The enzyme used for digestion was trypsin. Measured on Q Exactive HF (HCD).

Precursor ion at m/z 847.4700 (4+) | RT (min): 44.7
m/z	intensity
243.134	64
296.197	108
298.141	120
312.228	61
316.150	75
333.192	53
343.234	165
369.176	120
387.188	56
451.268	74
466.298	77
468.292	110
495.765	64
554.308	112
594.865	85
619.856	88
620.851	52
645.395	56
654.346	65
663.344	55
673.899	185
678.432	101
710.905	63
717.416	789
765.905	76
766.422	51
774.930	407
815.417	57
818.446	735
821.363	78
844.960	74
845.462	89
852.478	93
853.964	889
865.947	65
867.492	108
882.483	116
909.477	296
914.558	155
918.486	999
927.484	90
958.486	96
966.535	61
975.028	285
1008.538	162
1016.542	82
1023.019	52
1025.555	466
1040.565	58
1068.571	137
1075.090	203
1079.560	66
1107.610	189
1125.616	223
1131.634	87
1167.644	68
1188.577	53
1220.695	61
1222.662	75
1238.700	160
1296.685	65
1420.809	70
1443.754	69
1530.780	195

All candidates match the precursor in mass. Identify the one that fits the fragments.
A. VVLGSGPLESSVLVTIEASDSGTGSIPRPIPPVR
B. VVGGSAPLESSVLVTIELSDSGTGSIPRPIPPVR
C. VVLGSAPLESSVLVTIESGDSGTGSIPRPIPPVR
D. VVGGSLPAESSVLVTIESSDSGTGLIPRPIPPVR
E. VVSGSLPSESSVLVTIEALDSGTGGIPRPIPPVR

A, peptide VVLGSGPLESSVLVTIEASDSGTGSIPRPIPPVR. How many b and y ions does each candidate match? 19 for A, 10 for B, 10 for C, 4 for D and 3 for E.

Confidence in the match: very high
Peak identities:
918.486,y18++
853.964,y17++
717.416,y14++
818.446,y16++
1025.555,y20++
774.930,y15++
909.477,y18-H2O++
975.028,y19++
1125.616,b12
1075.090,y21++
1107.610,b12-H2O
673.899,y13++
1008.538,b11-H2O
1238.700,b13
914.558,y8-NH3
468.292,y4
678.432,y6
852.478,b9
845.462,y17-H2O++ iso1
1131.634,y22++
594.865,y11++
1016.542,y20-H2O++
466.298,y8++
844.960,y17-H2O++
451.268,y4-NH3
1420.809,b15-H2O
243.134,internal LE
1220.695,b13-H2O
312.228,b3
645.395,y12++
766.422,y15-NH3++